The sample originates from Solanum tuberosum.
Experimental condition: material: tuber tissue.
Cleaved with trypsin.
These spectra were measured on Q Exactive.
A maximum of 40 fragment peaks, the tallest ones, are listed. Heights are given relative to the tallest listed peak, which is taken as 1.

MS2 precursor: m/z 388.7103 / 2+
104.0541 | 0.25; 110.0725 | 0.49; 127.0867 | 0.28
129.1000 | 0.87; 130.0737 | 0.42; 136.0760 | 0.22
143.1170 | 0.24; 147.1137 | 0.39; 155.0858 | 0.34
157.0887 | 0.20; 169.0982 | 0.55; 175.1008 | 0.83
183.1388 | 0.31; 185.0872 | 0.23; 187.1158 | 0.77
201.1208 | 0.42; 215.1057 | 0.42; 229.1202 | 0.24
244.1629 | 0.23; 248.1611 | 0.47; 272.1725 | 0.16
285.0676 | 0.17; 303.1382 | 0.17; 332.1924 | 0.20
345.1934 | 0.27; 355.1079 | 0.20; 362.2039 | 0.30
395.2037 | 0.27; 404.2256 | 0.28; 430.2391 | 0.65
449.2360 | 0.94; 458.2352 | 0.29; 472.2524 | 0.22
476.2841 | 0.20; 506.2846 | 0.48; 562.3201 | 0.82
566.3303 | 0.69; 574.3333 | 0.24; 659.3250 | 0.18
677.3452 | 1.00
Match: VDISNTK
Estimated probability: 0.99
Modifications: none
Formula: C32H57N9O13
Calculated monoisotopic mass: 775.4076 Da
Explained intensity: 27%
Cleavages seen: 6 of 6
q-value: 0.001
Observed mass: 775.406 Da
Stretches of unproven order: none
Ion assignments:
  147.1137 y1+
  248.1611 y2+
  362.2039 y3+
  449.2360 y4+
  562.3201 y5+
  677.3452 y6+
  215.1057 b2+